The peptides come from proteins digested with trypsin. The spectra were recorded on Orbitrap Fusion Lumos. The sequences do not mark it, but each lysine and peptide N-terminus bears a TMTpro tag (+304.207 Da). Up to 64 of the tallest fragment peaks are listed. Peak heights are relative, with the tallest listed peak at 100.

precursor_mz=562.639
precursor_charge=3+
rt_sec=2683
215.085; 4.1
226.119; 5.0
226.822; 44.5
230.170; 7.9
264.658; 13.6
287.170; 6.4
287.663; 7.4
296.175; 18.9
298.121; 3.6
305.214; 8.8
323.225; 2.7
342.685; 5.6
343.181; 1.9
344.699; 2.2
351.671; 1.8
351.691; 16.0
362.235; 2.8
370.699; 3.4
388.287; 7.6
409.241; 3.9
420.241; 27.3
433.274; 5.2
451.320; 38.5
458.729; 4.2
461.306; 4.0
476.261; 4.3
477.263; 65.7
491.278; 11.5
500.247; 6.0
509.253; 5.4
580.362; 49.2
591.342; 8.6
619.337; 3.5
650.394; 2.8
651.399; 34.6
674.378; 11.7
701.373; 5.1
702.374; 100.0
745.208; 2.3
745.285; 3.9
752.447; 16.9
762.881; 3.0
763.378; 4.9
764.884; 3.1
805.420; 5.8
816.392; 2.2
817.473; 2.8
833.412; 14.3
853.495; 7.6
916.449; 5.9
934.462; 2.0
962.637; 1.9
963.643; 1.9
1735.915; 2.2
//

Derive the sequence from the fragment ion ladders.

Precursor: m/z 562.639; charge: 3+; neutral mass: 1684.895 Da.

With water plus a proton (19.018) as the starting point, the y ladder from the C-terminus reads:
y1 451.320: +432.302 = K(+304.21)
y2 580.362: +129.042 = E
y3 651.399: +71.037 = A
y4 752.447: +101.048 = T
y5 853.495: +101.048 = T
Last y -> MH+ (whole peptide): 832.41 = residues left unassigned

b ions, from the N-terminus, starting at a proton (1.007):
b1 420.241: +419.234 = D with the terminal +304.21
b2 477.263: +57.022 = G
b4 702.374: +225.111 = a gap consistent with P + Q
b5 833.412: +131.038 = M
b6 934.462: +101.050 = T

These singly charged ions give only part of the sequence: DG<gap 225.111>MTTAEK.

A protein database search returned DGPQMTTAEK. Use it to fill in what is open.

PQ weighs 225.111, for the gap of 225.111.
Its calculated mass is 1684.895 Da, and the precursor gives 1684.895.

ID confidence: 0.99
Explained peaks:
702.374  b4
477.263  b2
580.362  y2
451.320  y1
651.399  y3
420.241  b1
752.447  y4
833.412  b5
674.378  a4
305.214  cleaved tag
853.495  y5
916.449  b6-18
805.420  a5
226.119  internal PQ
816.392  b5-17
934.462  b6